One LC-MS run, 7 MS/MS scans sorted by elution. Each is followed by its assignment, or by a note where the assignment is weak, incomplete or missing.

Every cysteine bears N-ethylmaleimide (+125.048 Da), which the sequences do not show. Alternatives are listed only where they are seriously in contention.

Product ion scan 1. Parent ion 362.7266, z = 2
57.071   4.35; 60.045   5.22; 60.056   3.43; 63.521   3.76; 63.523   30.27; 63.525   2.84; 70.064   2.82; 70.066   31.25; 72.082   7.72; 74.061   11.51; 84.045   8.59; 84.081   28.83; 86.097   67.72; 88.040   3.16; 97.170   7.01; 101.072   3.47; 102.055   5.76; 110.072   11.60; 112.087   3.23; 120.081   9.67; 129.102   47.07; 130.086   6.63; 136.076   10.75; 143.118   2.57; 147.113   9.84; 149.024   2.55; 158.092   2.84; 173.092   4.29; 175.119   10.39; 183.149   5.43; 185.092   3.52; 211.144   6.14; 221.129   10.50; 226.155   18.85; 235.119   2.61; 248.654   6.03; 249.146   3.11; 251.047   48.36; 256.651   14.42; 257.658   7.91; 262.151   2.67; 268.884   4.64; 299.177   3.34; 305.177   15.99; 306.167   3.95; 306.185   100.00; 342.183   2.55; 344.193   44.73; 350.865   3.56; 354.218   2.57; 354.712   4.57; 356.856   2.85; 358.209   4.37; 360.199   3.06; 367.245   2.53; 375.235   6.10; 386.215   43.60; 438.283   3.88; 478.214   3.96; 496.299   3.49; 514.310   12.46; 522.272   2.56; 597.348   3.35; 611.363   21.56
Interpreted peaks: none made
Best hit: unassigned
Observed mass: 723.439 Da

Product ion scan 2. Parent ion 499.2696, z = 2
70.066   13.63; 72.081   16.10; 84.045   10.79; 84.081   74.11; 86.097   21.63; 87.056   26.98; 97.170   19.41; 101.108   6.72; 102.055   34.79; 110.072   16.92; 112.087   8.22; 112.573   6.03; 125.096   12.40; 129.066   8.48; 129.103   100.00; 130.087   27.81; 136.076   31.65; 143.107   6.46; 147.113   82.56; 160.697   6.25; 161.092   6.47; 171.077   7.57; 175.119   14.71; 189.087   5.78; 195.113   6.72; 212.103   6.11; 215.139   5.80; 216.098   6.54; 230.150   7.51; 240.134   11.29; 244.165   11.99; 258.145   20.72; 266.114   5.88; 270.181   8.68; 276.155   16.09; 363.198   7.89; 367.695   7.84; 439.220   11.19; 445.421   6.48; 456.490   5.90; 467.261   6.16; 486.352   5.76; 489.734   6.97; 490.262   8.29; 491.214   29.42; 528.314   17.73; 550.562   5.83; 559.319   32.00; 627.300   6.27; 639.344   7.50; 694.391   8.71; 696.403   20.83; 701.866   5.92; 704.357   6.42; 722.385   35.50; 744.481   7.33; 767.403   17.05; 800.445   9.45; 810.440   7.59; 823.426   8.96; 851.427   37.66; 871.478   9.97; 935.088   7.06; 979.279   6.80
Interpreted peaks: 147.113 (y1); 276.155 (y2); 439.220 (y3); 559.319 (b5); 722.385 (b6); 851.427 (b7); 129.103 (y1-H2O); 130.087 (y1-NH3); 258.145 (y2-H2O); 823.426 (y7-H2O); 694.391 (a6); 490.262 (precursor-H2O^2); 84.045 (E-H2O immonium); 84.081 (K-NH3 immonium); 86.097 (L/I immonium); 101.108 (K immonium); 102.055 (E immonium); 112.087 (R-NH3 immonium); 136.076 (Y immonium)
Best hit: RSTTLYEK
Conf.: 0.15
Alternatives: KQSSKYEK [0.15]; other [0.70]
The evidence is split between these peptides.
Observed mass: 996.525 Da

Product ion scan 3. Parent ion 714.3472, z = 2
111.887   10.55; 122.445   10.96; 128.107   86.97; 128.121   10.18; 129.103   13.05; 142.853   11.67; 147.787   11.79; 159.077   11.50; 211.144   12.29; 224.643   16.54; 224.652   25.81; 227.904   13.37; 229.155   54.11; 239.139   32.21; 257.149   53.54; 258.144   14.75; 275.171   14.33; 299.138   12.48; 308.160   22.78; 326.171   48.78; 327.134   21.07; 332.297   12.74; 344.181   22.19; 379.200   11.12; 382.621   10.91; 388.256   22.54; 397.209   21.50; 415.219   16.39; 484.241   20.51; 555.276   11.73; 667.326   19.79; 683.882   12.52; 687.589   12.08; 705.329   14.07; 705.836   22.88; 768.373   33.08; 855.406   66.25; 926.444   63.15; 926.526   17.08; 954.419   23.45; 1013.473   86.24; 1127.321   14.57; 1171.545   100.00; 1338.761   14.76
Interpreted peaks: none made
Best hit: unassigned
Observed mass: 1426.680 Da

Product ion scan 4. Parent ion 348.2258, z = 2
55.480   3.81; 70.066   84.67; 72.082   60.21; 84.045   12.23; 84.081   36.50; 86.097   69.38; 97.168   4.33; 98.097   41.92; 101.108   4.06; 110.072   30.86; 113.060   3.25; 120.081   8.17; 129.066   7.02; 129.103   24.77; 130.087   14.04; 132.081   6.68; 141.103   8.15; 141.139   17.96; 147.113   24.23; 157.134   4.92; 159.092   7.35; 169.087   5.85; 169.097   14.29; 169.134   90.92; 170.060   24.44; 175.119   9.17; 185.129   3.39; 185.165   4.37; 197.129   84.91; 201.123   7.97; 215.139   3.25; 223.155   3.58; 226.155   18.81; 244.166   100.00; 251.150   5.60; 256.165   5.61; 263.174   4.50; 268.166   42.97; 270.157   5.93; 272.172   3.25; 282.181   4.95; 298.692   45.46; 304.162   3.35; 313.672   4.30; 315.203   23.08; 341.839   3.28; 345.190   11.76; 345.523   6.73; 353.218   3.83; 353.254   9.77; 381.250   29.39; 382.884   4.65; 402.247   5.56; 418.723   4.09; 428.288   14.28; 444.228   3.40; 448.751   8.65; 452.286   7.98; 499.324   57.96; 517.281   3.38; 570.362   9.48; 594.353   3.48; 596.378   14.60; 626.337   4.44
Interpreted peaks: 147.113 (y1); 244.166 (y2); 315.203 (y3); 428.288 (y4); 268.166 (b3); 381.250 (b4); 452.286 (b5); 129.103 (y1-H2O); 130.087 (y1-NH3); 226.155 (y2-H2O); 353.254 (a4); 282.181 (internal-LAP); 70.066 (P immonium); 84.081 (K-NH3 immonium); 86.097 (L/I immonium); 101.108 (K immonium)
Best hit: LPGLAPK
Conf.: 0.30
Alternatives: LGLPAPK [0.05]; other [0.65]
The evidence is split between these peptides.
Observed mass: 694.437 Da

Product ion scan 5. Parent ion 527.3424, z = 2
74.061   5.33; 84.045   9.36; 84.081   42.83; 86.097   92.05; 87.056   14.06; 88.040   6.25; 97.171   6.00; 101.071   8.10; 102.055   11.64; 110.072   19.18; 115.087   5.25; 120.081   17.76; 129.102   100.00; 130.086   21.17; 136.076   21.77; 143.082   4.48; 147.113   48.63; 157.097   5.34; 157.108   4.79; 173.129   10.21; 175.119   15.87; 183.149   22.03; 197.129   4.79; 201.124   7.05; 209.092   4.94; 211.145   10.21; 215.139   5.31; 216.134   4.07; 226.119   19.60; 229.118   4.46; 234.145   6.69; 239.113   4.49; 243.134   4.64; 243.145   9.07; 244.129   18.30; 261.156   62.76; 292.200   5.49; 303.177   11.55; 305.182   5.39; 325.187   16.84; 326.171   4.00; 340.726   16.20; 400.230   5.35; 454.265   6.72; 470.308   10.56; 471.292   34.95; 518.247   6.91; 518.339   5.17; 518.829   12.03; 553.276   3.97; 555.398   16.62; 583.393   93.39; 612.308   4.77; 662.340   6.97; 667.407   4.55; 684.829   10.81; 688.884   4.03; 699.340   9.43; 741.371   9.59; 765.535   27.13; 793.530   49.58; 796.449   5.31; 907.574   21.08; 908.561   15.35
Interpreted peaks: 147.113 (y1); 261.156 (y2); 471.292 (y4); 470.308 (b4); 583.393 (b5); 292.200 (b5^2); 340.726 (b6^2); 793.530 (b7); 907.574 (b8); 129.102 (y1-H2O); 130.086 (y1-NH3); 243.145 (y2-H2O); 244.129 (y2-NH3); 454.265 (y4-NH3); 555.398 (a5); 765.535 (a7); 518.339 (precursor-H2O^2); 518.829 (precursor-NH3^2); 173.129 (internal-VT-CO); 183.149 (internal-IP-CO); 197.129 (internal-TL-H2O); 201.124 (internal-VT); 211.145 (internal-IP); 215.139 (internal-TL); 325.187 (internal-PIN); 74.061 (T immonium); 84.081 (K-NH3 immonium); 86.097 (L/I immonium); 87.056 (N immonium)
Best hit: RVTLIPINK
Conf.: 0.75
Alternatives: other [0.25]
Observed mass: 1052.670 Da

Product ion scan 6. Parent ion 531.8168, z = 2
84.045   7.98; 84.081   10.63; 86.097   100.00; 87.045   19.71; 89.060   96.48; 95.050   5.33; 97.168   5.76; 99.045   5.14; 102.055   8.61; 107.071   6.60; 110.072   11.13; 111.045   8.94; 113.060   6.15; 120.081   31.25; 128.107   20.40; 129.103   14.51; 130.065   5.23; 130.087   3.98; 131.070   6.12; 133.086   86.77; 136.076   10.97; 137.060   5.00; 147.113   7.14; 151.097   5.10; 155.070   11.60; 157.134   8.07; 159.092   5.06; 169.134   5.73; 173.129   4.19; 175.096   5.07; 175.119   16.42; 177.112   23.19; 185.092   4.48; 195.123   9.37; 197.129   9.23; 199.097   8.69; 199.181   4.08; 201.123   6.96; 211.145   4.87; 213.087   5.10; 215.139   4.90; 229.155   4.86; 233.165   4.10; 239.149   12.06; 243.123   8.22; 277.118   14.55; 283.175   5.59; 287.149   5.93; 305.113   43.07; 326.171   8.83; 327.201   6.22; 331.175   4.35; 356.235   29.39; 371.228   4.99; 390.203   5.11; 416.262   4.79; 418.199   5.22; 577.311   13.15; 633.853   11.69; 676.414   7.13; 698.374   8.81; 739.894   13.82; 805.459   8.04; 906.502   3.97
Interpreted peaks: none made
Best hit: none found
Observed mass: 1061.619 Da

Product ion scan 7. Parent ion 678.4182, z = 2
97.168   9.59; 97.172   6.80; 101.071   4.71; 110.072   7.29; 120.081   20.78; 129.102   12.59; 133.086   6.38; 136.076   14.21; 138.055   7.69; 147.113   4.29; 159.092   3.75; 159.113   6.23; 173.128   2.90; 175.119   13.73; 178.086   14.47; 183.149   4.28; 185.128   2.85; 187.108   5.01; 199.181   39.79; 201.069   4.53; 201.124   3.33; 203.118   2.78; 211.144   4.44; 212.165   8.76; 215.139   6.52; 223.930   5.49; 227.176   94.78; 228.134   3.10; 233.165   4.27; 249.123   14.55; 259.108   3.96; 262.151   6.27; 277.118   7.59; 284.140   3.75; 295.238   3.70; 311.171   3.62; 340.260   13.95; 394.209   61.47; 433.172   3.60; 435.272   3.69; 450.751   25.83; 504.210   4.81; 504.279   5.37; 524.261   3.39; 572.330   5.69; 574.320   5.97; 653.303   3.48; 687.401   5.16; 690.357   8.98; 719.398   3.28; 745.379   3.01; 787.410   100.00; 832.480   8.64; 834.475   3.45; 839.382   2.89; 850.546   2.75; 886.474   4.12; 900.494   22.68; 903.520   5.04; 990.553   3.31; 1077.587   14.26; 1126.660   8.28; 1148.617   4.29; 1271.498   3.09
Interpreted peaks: none made
Best hit: no peptide assigned
Observed mass: 1354.822 Da

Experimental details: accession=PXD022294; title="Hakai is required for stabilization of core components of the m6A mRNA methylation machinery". The biological material was derived from Drosophila melanogaster. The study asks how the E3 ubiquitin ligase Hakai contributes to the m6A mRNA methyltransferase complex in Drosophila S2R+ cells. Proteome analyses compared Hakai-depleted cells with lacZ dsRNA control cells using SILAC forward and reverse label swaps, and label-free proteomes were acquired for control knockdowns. Conditions of this sample: strain: S2R+; material: cells; genotype: control knockdown (lacZ dsRNA). The peptides result from digestion with trypsin. Acquired on Q Exactive Plus with HCD.